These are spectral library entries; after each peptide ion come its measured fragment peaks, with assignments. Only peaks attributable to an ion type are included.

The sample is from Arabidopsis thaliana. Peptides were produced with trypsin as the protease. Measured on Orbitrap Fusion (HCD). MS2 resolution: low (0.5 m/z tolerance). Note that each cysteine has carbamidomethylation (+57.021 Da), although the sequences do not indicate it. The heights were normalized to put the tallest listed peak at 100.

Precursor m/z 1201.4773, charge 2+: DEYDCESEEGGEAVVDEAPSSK
216.00	7	y2-H2O
217.06	18	a2 or y2-NH3
234.16	20	y2
244.99	29	b2
303.09	6	y3-H2O
321.07	19	y3
400.11	12	y4-H2O
408.09	7	b3
418.21	100	y4
419.25	8	y4 isotope
489.22	22	y5
523.05	7	b4
600.26	5	y6-H2O
618.17	16	y6
733.33	21	y7
734.47	6	y7 isotope
832.39	14	y8
833.25	5	y8 isotope
1002.42	6	y10
Estimated confidence: 99%

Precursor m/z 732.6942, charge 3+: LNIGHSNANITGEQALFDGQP
228.08	79	b2
284.14	54	y3-NH3
313.23	56	a3
341.07	78	b3
398.19	49	b4
416.09	69	y4
517.28	49	b5-H2O
563.23	72	y5
568.32	53	b11++
760.81	49	b15++
921.51	100	b9
922.39	48	b9 isotope
1034.47	78	b10
Estimated confidence: 99%